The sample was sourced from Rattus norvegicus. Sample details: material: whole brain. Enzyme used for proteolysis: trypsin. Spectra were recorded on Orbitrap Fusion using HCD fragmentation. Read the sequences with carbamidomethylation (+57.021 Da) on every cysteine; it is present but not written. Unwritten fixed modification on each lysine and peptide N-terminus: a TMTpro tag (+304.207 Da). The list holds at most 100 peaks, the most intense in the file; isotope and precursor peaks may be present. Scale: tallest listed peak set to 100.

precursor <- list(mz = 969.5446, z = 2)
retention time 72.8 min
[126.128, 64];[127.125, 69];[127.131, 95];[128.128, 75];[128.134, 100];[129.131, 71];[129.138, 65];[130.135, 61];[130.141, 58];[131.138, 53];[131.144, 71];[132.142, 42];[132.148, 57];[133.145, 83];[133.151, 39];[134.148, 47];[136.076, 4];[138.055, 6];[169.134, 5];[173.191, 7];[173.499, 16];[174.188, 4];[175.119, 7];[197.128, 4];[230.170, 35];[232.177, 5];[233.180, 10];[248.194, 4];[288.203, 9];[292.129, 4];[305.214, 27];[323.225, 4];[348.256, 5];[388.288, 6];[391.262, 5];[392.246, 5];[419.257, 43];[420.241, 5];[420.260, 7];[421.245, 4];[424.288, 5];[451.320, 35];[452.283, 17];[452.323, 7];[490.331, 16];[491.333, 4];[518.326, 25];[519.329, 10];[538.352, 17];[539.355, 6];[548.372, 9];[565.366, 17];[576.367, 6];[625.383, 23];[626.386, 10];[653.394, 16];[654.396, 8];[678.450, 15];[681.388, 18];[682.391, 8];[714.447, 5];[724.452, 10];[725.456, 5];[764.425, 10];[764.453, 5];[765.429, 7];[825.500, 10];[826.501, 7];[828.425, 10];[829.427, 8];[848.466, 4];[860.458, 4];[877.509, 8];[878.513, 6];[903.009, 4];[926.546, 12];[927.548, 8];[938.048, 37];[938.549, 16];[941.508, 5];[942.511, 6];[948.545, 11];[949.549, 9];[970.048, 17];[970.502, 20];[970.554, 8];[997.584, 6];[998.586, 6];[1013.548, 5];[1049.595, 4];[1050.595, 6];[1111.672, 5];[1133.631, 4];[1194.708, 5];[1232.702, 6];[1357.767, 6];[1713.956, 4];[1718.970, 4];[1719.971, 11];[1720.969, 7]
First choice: NVYM[Oxidation]LATTVSSK (prob. 99%)
Mods: oxidation on M4; Intensity explained: 78%; Cleavages seen: 11 of 11; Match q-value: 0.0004; Residues the ladder does not order: none
Annotation: 126.128: tag reporter; 127.125: tag reporter; 127.131: tag reporter; 128.128: tag reporter; 128.134: tag reporter; 129.131: tag reporter; 129.138: tag reporter; 130.135: tag reporter; 130.141: tag reporter; 131.138: tag reporter; 131.144: tag reporter; 132.142: tag reporter; 132.148: tag reporter; 133.145: tag reporter; 133.151: tag reporter; 134.148: tag reporter; 136.076: Imm-Y; 305.214: intact tag; 391.262: a(1); 419.257: b(1); 420.260: b(1) isotope; 451.320: y(1); 452.323: y(1) isotope; 490.331: a(2); 491.333: a(2) isotope; 518.326: b(2); 519.329: b(2) isotope; 538.352: y(2); 539.355: y(2) isotope; 625.383: y(3); 626.386: y(3) isotope; 653.394: a(3); 654.396: a(3) isotope; 681.388: b(3); 682.391: b(3) isotope; 724.452: y(4); 725.456: y(4) isotope; 764.425: b(4)-CH4SO; 765.429: b(4)-CH4SO isotope; 825.500: y(5); 826.501: y(5) isotope; 828.425: b(4); 829.427: b(4) isotope; 877.509: b(5)-CH4SO; 878.513: b(5)-CH4SO isotope; 926.546: y(6); 927.548: y(6) isotope; 941.508: b(5); 948.545: b(6)-CH4SO; 949.549: b(6)-CH4SO isotope; 997.584: y(7); 998.586: y(7) isotope; 1049.595: b(7)-CH4SO